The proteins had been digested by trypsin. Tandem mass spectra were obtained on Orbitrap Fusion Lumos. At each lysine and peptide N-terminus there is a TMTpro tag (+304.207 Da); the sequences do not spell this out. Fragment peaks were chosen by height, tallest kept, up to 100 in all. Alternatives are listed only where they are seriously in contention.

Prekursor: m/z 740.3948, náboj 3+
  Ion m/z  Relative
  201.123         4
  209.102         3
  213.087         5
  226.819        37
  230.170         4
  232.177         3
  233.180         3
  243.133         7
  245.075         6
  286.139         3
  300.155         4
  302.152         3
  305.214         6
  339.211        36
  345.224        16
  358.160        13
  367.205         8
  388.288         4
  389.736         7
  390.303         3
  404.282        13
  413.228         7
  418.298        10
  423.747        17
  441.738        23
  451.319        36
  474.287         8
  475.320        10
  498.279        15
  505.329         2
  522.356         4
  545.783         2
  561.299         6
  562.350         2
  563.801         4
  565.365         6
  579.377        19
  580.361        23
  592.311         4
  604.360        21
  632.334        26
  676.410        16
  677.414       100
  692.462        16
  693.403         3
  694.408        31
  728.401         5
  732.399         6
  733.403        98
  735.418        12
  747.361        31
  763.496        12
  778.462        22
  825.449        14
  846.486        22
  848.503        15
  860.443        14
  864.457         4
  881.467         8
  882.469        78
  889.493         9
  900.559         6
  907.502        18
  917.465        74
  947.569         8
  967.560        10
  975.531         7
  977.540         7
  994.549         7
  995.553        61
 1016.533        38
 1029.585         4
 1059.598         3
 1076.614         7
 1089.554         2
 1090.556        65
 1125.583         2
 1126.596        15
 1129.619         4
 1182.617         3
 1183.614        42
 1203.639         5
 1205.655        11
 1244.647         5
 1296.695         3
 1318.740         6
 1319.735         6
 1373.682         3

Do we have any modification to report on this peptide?
No modifications to list.

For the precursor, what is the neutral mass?
2218.163 Da, found by subtracting 1.00728 from the m/z and multiplying the difference by 3.

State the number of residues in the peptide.
It contains 18 residues.

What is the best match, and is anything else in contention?
VAEEIEDIVGIDATDAVR
Estimated confidence: 0.99
Close rivals: none

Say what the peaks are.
[(286.139, "int(GID)"), (300.155, "int(IDA)"), (305.214, "intact tag"), (345.224, "y3+"), (358.160, "int(IED)"), (404.282, "b1+"), (475.320, "b2+"), (561.299, "y5+"), (604.360, "b3+"), (632.334, "y6+"), (733.403, "b4+"), (747.361, "y7+"), (846.486, "b5+"), (860.443, "y8+"), (917.465, "y9+"), (975.531, "b6+"), (1016.533, "y10+"), (1090.556, "b7+"), (1129.619, "y11+"), (1203.639, "b8+"), (1244.647, "y12+"), (1373.682, "y13+")]
Looks chimeric with: SITELVEEIHALGAK/3 at m/z 740.10, with y1+ 451.319, b2+ 505.329, y2+ 522.356, y3+ 579.377, y4+ 692.462, b4+ 735.418, y5+ 763.496, b5+ 848.503, y6+ 900.559, b6+ 947.569, b7+ 1076.614, b8+ 1205.655, b9+ 1318.740